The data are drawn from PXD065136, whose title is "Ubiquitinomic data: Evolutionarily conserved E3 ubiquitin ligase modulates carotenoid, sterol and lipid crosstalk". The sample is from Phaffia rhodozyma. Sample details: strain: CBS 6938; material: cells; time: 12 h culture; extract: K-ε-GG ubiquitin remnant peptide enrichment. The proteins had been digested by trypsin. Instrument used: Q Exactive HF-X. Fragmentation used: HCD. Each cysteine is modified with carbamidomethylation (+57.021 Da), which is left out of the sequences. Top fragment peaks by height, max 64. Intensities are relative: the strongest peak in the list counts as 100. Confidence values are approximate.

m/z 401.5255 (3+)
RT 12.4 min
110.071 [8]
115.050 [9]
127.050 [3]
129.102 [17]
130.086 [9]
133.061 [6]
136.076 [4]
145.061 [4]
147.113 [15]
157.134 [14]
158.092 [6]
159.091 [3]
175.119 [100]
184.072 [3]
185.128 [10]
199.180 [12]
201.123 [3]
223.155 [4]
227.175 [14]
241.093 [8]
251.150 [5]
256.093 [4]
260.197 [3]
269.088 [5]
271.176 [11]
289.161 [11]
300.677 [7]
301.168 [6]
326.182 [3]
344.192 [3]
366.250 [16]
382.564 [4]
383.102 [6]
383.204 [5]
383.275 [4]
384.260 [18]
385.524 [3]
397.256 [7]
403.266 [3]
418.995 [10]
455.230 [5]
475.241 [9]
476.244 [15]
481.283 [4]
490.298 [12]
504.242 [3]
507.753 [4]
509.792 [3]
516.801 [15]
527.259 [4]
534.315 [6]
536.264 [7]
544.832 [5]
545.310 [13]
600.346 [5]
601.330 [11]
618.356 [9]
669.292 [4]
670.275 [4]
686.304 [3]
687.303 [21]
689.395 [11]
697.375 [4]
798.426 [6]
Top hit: MGSETYHHLK
Estimated confidence: fairly confident, 90%
Modifications: none
Monoisotopic mass: 1201.5550 Da
Intensity explained: 17%
Backbone bonds with an ion: 8 of 9
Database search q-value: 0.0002
Protein match: phosphopyruvate hydratase (A0A0F7SMS0)
Protein's organism: Phaffia rhodozyma
Stretches of unproven order: S3-E4
Assignments:
mz,ion
110.071,imm(H)
129.102,y1-H2O
130.086,y1-NH3
136.076,imm(Y)
147.113,y1
260.197,y2
397.256,y3
455.230,y7-H2O++
507.753,y8++
527.259,y9-H2O++
534.315,y4
536.264,y9++
697.375,y5
798.426,y6